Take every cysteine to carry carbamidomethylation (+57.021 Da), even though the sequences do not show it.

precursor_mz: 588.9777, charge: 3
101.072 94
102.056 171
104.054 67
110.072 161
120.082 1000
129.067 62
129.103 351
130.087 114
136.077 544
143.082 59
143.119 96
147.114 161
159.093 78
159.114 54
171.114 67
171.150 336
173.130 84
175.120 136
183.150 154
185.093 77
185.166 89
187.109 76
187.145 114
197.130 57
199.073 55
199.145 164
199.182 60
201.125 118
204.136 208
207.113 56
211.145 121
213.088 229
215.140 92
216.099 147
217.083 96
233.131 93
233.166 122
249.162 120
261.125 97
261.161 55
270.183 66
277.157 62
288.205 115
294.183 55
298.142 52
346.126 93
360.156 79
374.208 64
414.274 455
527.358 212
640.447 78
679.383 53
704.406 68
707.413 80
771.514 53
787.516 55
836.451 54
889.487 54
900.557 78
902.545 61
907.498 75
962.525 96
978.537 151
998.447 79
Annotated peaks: 120.082 immonium F, 414.274 y4, 129.103 y1-H2O, 527.358 y5, 204.136 y2, 102.056 immonium E, 147.114 y1, 130.087 y1-NH3, 346.126 int SEE, 360.156 int PDF, 640.447 y6, 187.109 b2, 902.545 y8, 787.516 y7, 159.114 y3++, 298.142 b3-H2O
Putative peptide: VSEEFSSPDFILPIGK, 0.99
Elemental formula: C82H125N17O26; Monoisotopic mass: 1763.8982 Da; Intensity explained: 39%; Backbone bonds with an ion: 9 of 15; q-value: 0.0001; Species: Candida albicans

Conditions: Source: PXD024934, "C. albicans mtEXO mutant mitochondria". Species: Candida albicans. Protein digestion was performed with trypsin. Peptides were fragmented with HCD and the spectra were recorded on LTQ Orbitrap Elite.